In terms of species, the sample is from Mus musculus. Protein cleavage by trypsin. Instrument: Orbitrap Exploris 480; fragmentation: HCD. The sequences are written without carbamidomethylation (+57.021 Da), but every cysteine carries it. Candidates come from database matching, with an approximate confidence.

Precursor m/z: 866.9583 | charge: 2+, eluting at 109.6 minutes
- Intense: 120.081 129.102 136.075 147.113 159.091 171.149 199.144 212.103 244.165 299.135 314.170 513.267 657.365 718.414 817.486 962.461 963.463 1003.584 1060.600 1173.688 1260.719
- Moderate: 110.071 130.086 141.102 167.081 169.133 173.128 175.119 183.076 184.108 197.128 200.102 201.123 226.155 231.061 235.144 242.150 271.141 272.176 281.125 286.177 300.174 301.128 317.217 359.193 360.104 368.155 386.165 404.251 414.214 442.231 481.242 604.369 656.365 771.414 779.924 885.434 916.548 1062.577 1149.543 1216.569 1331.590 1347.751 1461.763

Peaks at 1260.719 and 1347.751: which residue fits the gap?
The observed gap, 87.032, agrees with the residue mass of serine (S), 87.032.

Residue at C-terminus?
K, lysine.

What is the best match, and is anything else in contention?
{"SSPNSSLGSVVNSLSGLK": 0.99}

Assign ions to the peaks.
147.113 is y1, 317.217 is y3, 404.251 is y4, 604.369 is y6, 718.414 is y7, 817.486 is y8, 916.548 is y9, 1003.584 is y10, 1060.600 is y11, 1173.688 is y12, 1260.719 is y13, 1347.751 is y14, 779.924 is y16^2+, 386.165 is b4, 1216.569 is b13, 129.102 is y1-18, 130.086 is y1-17, 771.414 is y16-17^2+, 368.155 is b4-18, 281.125 is int. SPN-18, 286.177 is int. SVV, 299.135 is int. SPN

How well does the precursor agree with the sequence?
The m/z calculates to 866.9574, so the error is +1.0 ppm.